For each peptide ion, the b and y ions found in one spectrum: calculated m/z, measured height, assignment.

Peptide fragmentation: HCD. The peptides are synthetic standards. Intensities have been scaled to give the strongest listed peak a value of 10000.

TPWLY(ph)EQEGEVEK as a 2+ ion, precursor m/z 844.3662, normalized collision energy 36
147.113 (int. 9199) "y1+"
199.108 (int. 7002) "b2+"
276.155 (int. 6699) "y2+"
375.224 (int. 2500) "y3+"
385.187 (int. 8901) "b3+"
561.288 (int. 8398) "y5+"
690.330 (int. 2700) "y6+"
741.301 (int. 1600) "b5+"
818.389 (int. 2100) "y7+"
870.343 (int. 1500) "b6+"
947.432 (int. 2200) "y8+"
1190.461 (int. 10000) "y9+"
1303.545 (int. 7900) "y10+"

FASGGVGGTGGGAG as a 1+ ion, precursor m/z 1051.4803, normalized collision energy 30
219.113 (int. 700) "b2+"
261.119 (int. 1700) "y4+"
306.145 (int. 600) "b3+"
318.141 (int. 2300) "y5+"
363.166 (int. 600) "b4+"
419.188 (int. 2900) "y6+"
420.188 (int. 2500) "b5+"
476.210 (int. 3000) "y7+"
519.256 (int. 2200) "b6+"
533.231 (int. 10000) "y8+"
576.278 (int. 1600) "b7+"
632.300 (int. 2400) "y9+"
633.299 (int. 1400) "b8+"
689.321 (int. 2400) "y10+"
734.347 (int. 1000) "b9+"
746.343 (int. 2200) "y11+"
791.368 (int. 700) "b10+"
833.375 (int. 1500) "y12+"
848.390 (int. 700) "b11+"
904.412 (int. 600) "y13+"
905.411 (int. 500) "b12+"

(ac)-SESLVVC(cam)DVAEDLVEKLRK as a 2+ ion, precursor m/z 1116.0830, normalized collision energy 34
130.050 (int. 300) "b1+"
147.113 (int. 200) "y1+"
259.092 (int. 500) "b2+"
303.214 (int. 600) "y2+"
346.124 (int. 6001) "b3+"
416.298 (int. 1000) "y3+"
459.209 (int. 10000) "b4+"
544.393 (int. 1600) "y4+"
558.277 (int. 7700) "b5+"
650.385 (int. 400) "y11++"
657.345 (int. 2000) "b6+"
673.436 (int. 1400) "y5+"
772.504 (int. 800) "y6+"
787.914 (int. 1500) "y13++"
837.448 (int. 2300) "y14++"
885.588 (int. 3000) "y7+"
886.982 (int. 1600) "y15++"
987.040 (int. 700) "y17++"
1000.615 (int. 1600) "y8+"
1129.658 (int. 1700) "y9+"
1200.695 (int. 3899) "y10+"
1299.763 (int. 1899) "y11+"
1414.790 (int. 2200) "y12+"
1574.821 (int. 5000) "y13+"
1673.889 (int. 4600) "y14+"
1772.958 (int. 1000) "y15+"

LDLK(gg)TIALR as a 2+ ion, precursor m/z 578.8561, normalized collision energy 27
175.119 (int. 1899) "y1+"
229.118 (int. 1899) "b2+"
288.203 (int. 1400) "y2+"
342.202 (int. 700) "b3+"
359.240 (int. 3401) "y3+"
408.259 (int. 1899) "y6++"
464.801 (int. 9800) "y7++"
472.324 (int. 2200) "y4+"
522.314 (int. 3601) "y8++"
573.372 (int. 10000) "y5+"
584.340 (int. 2500) "b4+"
685.388 (int. 800) "b5+"
798.472 (int. 700) "b6+"
815.510 (int. 4900) "y6+"
869.509 (int. 700) "b7+"
928.594 (int. 2700) "y7+"
982.593 (int. 700) "b8+"
1043.621 (int. 1600) "y8+"